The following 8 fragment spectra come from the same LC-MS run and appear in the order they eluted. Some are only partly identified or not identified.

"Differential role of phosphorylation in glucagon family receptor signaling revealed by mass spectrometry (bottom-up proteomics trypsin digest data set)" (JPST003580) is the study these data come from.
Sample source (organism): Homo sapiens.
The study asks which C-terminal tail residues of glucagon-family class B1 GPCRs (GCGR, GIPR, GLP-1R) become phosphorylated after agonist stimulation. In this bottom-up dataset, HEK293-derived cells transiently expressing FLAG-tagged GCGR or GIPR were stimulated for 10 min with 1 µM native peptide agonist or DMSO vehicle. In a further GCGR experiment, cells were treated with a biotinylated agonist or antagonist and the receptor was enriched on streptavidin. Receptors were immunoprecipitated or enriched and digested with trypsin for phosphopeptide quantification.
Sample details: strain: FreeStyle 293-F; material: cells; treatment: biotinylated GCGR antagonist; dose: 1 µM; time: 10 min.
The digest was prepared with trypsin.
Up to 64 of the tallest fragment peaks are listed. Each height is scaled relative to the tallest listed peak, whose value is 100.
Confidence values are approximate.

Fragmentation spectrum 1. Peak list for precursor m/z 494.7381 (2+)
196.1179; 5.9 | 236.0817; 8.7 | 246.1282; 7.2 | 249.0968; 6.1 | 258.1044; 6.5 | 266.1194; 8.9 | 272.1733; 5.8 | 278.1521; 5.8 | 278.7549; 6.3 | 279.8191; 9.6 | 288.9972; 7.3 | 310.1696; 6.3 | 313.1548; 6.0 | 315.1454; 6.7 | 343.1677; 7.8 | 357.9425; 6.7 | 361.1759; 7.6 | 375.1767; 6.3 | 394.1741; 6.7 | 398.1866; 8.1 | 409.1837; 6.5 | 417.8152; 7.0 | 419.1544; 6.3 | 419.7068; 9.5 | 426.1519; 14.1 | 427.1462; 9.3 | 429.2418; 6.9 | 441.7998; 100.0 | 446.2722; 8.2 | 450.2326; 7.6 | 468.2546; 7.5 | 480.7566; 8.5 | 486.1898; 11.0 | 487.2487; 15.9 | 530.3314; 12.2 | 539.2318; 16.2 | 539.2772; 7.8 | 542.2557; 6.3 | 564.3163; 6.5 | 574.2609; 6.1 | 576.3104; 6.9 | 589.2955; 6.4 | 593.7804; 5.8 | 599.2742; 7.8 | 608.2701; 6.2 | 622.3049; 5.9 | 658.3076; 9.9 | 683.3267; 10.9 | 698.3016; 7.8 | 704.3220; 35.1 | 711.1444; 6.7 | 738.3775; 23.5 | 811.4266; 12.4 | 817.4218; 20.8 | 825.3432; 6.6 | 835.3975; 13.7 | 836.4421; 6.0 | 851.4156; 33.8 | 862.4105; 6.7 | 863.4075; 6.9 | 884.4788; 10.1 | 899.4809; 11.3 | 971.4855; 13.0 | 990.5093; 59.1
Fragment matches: 278.1521 [y2 +MK] | 450.2326 [y4 +TA] | 851.4156 [y7 +QC[Carbamidomethyl]I] | 266.1194 [b2 +HQ] | 426.1519 [b3 +C[Carbamidomethyl]] | 539.2318 [b4 +I] | 249.0968 [b2-NH3] | 825.3432 [b7-NH3]
Ranking:
* HQC[Carbamidomethyl]ITAMK - highly likely, 90%
PTMs: carbamidomethylation on C3
Precursor error: -1.4 ppm
Bond coverage: 5 of 7
Precursor neutral mass: 987.462 Da
Residues the ladder does not order: T5-A6, M7-K8

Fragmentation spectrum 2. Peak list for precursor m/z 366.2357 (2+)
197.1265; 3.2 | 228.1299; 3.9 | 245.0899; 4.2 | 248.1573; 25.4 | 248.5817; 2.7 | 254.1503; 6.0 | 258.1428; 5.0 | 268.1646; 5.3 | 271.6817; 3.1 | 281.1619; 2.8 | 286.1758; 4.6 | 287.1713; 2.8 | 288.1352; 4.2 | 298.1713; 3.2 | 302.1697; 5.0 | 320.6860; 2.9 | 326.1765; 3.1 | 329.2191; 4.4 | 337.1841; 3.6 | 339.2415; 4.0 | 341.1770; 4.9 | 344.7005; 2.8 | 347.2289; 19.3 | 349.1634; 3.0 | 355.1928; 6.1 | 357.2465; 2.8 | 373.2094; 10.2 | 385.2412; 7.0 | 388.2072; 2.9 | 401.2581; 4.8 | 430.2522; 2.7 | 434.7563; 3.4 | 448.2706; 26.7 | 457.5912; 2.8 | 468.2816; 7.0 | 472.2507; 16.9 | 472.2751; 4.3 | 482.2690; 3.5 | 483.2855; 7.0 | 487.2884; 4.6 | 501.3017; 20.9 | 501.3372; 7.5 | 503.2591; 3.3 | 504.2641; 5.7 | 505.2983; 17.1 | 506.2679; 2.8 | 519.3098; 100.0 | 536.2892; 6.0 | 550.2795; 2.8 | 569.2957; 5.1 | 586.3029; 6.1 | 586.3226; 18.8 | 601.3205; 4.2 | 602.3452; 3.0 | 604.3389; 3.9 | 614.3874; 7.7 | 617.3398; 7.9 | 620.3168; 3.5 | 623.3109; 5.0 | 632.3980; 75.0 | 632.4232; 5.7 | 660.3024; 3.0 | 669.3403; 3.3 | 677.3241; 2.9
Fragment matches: 248.1573 [y2 +TK] | 347.2289 [y3 +V] | 448.2706 [y4 +T] | 519.3098 [y5 +A] | 632.3980 [y6 +L] | 385.2412 [b4] | 329.2191 [y3-H2O] | 501.3017 [y5-H2O] | 614.3874 [y6-H2O] | 357.2465 [a4] | 268.1646 [int. LAT-H2O] | 286.1758 [int. LAT] | 302.1697 [int. TVT]
Ranking:
* VLATVTK - highly likely, 85%
PTMs: none
Precursor error: -2.8 ppm
Bond coverage: 5 of 6
Precursor neutral mass: 730.457 Da
Residues the ladder does not order: T6-K7

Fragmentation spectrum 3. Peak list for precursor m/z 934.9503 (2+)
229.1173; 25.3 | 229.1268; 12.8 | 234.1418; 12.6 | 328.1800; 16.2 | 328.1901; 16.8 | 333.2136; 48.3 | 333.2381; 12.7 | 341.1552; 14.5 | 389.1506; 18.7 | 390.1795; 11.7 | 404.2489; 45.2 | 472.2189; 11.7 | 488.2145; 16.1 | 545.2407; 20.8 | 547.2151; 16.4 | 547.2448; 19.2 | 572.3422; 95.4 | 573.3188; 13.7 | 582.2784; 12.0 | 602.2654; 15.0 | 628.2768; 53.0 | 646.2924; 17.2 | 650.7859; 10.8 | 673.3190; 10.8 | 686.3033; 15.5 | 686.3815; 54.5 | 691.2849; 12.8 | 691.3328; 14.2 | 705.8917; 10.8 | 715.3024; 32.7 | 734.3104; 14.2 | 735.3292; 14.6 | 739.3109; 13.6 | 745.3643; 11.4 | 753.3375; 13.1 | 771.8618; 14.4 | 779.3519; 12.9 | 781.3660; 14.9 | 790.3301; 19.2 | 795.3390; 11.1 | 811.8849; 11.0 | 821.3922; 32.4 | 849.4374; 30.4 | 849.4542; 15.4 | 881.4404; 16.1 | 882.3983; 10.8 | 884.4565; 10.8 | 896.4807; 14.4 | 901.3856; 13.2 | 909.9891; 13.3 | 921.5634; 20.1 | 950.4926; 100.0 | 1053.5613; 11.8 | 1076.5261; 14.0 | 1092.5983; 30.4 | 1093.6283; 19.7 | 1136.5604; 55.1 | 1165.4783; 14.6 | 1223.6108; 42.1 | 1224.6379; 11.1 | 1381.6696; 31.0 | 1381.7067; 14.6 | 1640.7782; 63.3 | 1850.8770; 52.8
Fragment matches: 234.1418 [y2 +SK] | 333.2136 [y3 +V] | 404.2489 [y4 +A] | 572.3422 [y6 +PA] | 686.3815 [y7 +N] | 849.4542 [y8 +Y] | 950.4926 [y9 +T] | 1136.5604 [y10 +W] | 1223.6108 [y11 +S] | 1381.6696 [y13 +GT] | 691.3328 [y13++] | 1640.7782 [y15 +VC[Carbamidomethyl]] | 229.1173 [b2 +VE] | 328.1901 [b3 +V] | 488.2145 [b4 +C[Carbamidomethyl]] | 545.2407 [b5 +G] | 646.2924 [b6 +T] | 811.8849 [y15-H2O++] | 628.2768 [b6-H2O] | 715.3024 [b7-H2O] | 901.3856 [b8-H2O] | 1165.4783 [b10-H2O] | 389.1506 [int. EVC[Carbamidomethyl]]
Ranking:
* VEVC[Carbamidomethyl]GTSWTYNPAAVSK - almost certain, 99%
PTMs: carbamidomethylation on C4
Precursor error: +4.6 ppm
Bond coverage: 13 of 16
Precursor neutral mass: 1867.886 Da
Residues the ladder does not order: V1-E2, P12-A13, S16-K17

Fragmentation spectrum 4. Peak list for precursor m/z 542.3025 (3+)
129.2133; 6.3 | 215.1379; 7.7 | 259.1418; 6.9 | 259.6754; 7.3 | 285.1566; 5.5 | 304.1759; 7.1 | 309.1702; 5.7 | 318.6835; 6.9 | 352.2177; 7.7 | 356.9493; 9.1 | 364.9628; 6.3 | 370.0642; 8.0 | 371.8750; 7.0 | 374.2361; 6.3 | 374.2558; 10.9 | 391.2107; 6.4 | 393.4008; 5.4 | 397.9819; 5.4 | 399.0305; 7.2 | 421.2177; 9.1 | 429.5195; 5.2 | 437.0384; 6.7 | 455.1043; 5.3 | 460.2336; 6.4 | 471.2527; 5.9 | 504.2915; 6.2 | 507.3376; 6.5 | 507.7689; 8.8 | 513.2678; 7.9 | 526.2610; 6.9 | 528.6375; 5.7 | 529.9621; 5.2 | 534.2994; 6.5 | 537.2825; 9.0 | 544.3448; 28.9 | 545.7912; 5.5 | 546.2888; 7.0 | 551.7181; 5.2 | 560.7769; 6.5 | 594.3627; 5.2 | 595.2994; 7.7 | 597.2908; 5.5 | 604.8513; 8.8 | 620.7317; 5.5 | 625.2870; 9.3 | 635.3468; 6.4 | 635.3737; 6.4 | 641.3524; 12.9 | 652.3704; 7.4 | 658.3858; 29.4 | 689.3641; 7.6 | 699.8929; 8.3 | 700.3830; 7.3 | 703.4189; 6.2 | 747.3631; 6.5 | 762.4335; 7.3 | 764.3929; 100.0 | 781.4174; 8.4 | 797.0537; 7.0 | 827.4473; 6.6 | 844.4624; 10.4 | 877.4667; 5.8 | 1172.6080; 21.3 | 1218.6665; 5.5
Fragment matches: 374.2361 [y3 +INK] | 544.3448 [y5 +GL] | 658.3858 [y6 +N] | 844.4624 [y7 +W] | 537.2825 [y9++ +TQ] | 215.1379 [b2 +TL] | 781.4174 [b7] | 391.2107 [b7++] | 641.3524 [y6-NH3] | 827.4473 [y7-NH3] | 421.2177 [b4-H2O] | 534.2994 [b5-H2O] | 635.3468 [b6-H2O] | 764.3929 [b7-NH3] | 560.7769 [b10-H2O++] | 285.1566 [int. NGL]
Ranking:
* TLHSLTQWNGLINK - almost certain, 99%
PTMs: none
Precursor error: +7.6 ppm
Bond coverage: 6 of 13
Precursor neutral mass: 1623.886 Da
Residues the ladder does not order: T1-L2, H3-L5, T6-Q7, G10-L11, I12-K14

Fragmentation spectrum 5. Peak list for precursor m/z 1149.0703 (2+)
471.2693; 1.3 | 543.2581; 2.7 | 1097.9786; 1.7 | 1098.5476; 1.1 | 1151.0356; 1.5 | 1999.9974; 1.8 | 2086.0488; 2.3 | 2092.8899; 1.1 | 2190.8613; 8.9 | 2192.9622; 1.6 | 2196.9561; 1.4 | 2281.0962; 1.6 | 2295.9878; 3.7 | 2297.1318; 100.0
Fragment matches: 471.2693 [y5] | 2086.0488 [y22] | 543.2581 [b5] | 2297.1318 [p]
Ranking:
* NPSPFPASSGSLASNPAPFPAGAR - about even, 60%
Precursor neutral mass: 2296.126 Da

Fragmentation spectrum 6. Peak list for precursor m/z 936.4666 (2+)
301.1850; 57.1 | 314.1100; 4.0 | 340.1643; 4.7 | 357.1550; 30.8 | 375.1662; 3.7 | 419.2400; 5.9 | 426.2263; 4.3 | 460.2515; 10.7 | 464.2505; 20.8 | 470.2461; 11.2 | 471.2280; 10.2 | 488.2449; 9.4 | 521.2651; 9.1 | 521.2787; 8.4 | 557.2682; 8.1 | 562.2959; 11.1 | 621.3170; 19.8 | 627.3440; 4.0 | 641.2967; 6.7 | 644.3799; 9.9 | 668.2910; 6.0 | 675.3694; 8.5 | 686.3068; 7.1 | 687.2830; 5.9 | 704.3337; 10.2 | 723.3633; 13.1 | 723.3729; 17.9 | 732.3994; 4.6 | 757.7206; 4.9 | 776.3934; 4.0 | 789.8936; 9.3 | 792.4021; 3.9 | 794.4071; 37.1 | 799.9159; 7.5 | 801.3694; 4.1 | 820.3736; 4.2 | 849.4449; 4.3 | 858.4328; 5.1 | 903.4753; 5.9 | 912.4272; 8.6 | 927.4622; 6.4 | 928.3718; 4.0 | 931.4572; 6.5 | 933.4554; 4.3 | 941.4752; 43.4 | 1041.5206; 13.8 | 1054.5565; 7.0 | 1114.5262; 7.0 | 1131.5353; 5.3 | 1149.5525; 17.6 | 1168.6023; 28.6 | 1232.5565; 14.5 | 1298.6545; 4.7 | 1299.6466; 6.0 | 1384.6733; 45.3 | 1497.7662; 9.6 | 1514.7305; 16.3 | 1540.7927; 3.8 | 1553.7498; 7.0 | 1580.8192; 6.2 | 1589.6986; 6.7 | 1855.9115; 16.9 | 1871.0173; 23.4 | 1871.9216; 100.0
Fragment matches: 301.1850 [y3 +PGK] | 464.2505 [y4 +Y] | 521.2651 [y5 +G] | 723.3633 [y7 +TT] | 794.4071 [y8 +A] | 941.4752 [y9 +F] | 1054.5565 [y10 +L] | 1168.6023 [y11 +N] | 1384.6733 [y13 +SE] | 1497.7662 [y14 +I] | 799.9159 [y15++ +T] | 375.1662 [b3 +WST] | 488.2449 [b4 +I] | 704.3337 [b6 +SE] | 931.4572 [b8 +NL] | 1149.5525 [b10 +FA] | 776.3934 [y8-H2O] | 1580.8192 [y15-H2O] | 357.1550 [b3-H2O] | 470.2461 [b4-H2O] | 557.2682 [b5-H2O] | 686.3068 [b6-H2O] | 1131.5353 [b10-H2O] | 1553.7498 [b14-H2O] | 927.4622 [p-H2O++] | 1871.9216 [p]
Ranking:
* WSTISENLFATTGYPGK - almost certain, 99%
PTMs: none
Precursor error: +4.5 ppm
Bond coverage: 11 of 16
Precursor neutral mass: 1870.919 Da
Residues the ladder does not order: W1-S2, S5-E6, P15-K17

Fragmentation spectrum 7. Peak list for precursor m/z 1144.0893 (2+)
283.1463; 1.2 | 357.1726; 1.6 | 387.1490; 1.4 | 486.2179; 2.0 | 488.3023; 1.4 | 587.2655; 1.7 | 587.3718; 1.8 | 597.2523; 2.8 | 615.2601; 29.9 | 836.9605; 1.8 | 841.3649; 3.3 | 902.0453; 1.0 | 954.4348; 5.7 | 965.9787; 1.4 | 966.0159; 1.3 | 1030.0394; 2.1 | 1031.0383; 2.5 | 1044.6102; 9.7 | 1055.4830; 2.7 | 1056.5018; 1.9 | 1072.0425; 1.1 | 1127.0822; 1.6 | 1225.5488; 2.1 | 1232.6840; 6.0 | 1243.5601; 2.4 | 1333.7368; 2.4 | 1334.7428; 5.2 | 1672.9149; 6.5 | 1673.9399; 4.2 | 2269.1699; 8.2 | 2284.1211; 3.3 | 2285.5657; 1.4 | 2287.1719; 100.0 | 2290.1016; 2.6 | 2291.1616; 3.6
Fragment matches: 488.3023 [y4] | 587.3718 [y5 +V] | 1044.6102 [y9] | 1232.6840 [y11 +ST] | 1333.7368 [y12 +T] | 1672.9149 [y15 +PEL] | 836.9605 [y15++] | 1030.0394 [y18++ +EQE] | 486.2179 [b4] | 615.2601 [b5 +E] | 841.3649 [b7 +PE] | 954.4348 [b8 +L] | 1055.4830 [b9 +T] | 1243.5601 [b11 +ST] | 597.2523 [b5-H2O] | 1225.5488 [b11-H2O] | 587.2655 [a5] | 2287.1719 [p] | 387.1490 [int. EEQ]
Ranking:
* VEEQEPELTSTPNFVVEVIK - highly likely, 90%
PTMs: none
Precursor error: +0.4 ppm
Bond coverage: 9 of 19
Precursor neutral mass: 2286.164 Da
Residues the ladder does not order: V1-E2, E3-Q4, P6-E7, S10-T11, P12-V15, E17-K20

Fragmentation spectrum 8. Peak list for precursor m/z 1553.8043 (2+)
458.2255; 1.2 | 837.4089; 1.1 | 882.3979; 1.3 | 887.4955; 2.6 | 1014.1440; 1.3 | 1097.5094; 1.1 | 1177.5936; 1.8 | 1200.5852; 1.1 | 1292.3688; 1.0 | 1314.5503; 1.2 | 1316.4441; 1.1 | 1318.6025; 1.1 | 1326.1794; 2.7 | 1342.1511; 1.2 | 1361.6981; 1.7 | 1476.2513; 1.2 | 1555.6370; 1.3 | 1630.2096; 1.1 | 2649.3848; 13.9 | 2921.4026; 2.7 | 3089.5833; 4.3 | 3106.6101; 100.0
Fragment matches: 887.4955 [y8] | 2649.3848 [y24] | 458.2255 [b5] | 837.4089 [b9] | 1200.5852 [b12 +YTV] | 3106.6101 [p]
Ranking:
* VGETAPPNAYTVTDLVEYSIVIQQLSNGK - about even, 60%
Precursor neutral mass: 3105.594 Da